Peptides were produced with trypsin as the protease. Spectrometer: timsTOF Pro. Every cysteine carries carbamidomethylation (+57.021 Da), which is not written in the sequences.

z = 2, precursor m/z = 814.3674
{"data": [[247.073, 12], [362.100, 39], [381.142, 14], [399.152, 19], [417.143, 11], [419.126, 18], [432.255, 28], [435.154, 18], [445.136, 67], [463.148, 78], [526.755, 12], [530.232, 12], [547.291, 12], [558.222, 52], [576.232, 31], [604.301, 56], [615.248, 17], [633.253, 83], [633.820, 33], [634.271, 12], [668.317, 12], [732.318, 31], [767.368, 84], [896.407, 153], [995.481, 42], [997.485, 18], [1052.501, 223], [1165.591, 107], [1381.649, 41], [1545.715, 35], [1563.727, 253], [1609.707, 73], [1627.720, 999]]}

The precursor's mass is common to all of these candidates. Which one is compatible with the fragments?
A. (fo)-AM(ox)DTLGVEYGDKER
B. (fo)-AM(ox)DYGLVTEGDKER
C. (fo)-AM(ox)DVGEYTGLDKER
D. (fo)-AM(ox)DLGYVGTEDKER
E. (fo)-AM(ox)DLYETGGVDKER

A, that is, (fo)-AM(ox)DTLGVEYGDKER. b and y ions matched to peaks: 17 for A, 7 for B, 6 for C, 6 for D and 6 for E.

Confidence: 0.85
Annotation:
1627.720 → prec
1052.501 → y(9)
896.407 → y(7)
1165.591 → y(10)
767.368 → y(6)
633.253 → b(6)
463.148 → b(4)
445.136 → b(4)-H2O
604.301 → y(5)
558.222 → b(5)-H2O
995.481 → y(8)
1381.649 → y(12)
362.100 → b(3)
633.820 → y(11) 2+
576.232 → b(5)
732.318 → b(7)
432.255 → y(3)
399.152 → b(4)-CH4SO
435.154 → a(4)
615.248 → b(6)-H2O
547.291 → y(4)
247.073 → b(2)
526.755 → y(9) 2+